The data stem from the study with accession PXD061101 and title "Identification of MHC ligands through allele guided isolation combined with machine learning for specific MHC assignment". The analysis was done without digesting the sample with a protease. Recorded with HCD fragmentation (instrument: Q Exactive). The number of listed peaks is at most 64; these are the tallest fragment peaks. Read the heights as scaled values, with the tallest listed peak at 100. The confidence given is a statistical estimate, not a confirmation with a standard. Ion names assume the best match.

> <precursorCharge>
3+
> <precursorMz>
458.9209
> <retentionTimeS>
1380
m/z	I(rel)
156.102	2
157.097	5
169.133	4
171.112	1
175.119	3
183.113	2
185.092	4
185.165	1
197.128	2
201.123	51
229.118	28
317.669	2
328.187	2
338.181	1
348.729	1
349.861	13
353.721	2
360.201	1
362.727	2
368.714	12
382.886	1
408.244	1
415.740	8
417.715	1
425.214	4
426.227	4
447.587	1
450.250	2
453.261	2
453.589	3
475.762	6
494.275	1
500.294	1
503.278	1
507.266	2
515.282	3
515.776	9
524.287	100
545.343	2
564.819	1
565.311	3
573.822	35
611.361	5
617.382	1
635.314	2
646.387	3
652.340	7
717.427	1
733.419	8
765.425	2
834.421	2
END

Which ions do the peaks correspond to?
175.119 (y1); 338.181 (y2); 368.714 (y5²⁺); 426.227 (y6²⁺); 475.762 (y7²⁺); 524.287 (y8²⁺); 349.861 (y8³⁺); 573.822 (y9²⁺); 382.886 (y9³⁺); 229.118 (b2); 328.187 (b3); 360.201 (y5-NH3²⁺); 834.421 (y6-NH3); 417.715 (y6-NH3²⁺); 515.282 (y8-H2O²⁺); 515.776 (y8-NH3²⁺); 564.819 (y9-H2O²⁺); 565.311 (y9-NH3²⁺); 201.123 (a2); 169.133 (int VP-CO); 197.128 (int VP)

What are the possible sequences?
DIVPVDNKRYR (near certain)